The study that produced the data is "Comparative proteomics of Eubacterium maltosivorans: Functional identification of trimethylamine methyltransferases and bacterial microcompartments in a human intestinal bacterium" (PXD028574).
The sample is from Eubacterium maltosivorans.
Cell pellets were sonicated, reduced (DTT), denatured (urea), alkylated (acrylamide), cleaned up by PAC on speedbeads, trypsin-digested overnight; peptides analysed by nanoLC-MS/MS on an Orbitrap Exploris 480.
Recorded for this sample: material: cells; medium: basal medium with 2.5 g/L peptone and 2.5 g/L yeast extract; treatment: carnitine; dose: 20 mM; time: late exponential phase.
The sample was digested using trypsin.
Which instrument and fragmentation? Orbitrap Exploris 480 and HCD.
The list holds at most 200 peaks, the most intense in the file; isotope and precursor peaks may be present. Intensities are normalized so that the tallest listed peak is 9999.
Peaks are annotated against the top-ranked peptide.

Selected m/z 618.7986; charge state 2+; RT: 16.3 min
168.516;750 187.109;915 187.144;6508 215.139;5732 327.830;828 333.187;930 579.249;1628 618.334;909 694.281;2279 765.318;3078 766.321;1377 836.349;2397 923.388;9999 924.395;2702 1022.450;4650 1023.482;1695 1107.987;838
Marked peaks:
333.187: y3
579.249: y5
694.281: y6
765.318: y7
836.349: y8
923.388: y9
1022.450: y10
215.139: b2
187.144: a2
187.109: internal VS
766.321: y7 13C
924.395: y9 13C
Best candidate: TLVSAADMDSAR
Certainty: confident
Other contenders: n/a
Modifications: none
Formula: C49H85N15O20S
Calculated monoisotopic mass: 1235.5816 Da
Explained intensity: 89%
Bond coverage: 7 of 11
Organism: Eubacterium maltosivorans
Neutral mass: 1235.583 Da